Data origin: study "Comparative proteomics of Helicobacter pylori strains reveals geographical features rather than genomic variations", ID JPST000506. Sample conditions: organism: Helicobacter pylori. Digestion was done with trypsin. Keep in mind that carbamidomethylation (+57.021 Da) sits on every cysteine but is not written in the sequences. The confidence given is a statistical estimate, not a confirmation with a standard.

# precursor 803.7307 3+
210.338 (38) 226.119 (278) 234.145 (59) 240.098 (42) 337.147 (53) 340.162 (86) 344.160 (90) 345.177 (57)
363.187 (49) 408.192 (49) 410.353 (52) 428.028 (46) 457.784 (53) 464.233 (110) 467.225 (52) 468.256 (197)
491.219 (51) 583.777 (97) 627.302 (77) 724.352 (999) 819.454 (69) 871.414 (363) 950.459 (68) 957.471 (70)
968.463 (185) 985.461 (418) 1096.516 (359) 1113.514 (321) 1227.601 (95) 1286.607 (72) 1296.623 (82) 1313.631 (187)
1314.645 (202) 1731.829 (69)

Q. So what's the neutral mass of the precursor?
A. Multiplying (m/z − 1.00728) by 3 gives a neutral mass of 2408.170 Da.

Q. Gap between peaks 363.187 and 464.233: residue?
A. The gap comes to 101.046. The residue that fits is threonine (T), residue mass 101.048.

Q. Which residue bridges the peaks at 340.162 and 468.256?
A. Here the gap is 128.094, a match for lysine (K) with its residue mass of 128.095.

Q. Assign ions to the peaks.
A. 234.145 y2; 363.187 y3; 464.233 y4; 627.302 y5; 724.352 y6; 871.414 y7; 985.461 y8; 1113.514 y9; 1313.631 y11; 226.119 b2; 340.162 b3; 468.256 b4; 968.463 b9; 345.177 y3-H2O; 1296.623 y11-NH3; 950.459 b9-H2O; 583.777 b11-NH3 2+; 408.192 internal FPY; 1314.645 y11 M+1

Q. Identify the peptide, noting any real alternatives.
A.
  PQNKPTSSQQSLQNFPYTESK	0.99

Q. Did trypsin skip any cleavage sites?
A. The peptide contains none.

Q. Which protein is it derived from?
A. Competence protein (A0A6F8EWF7, Helicobacter pylori), residues 124 to 144.

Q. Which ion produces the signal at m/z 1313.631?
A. It is y11 at m/z 1313.631: the last 11 residues (SLQNFPYTESK), charge 1+.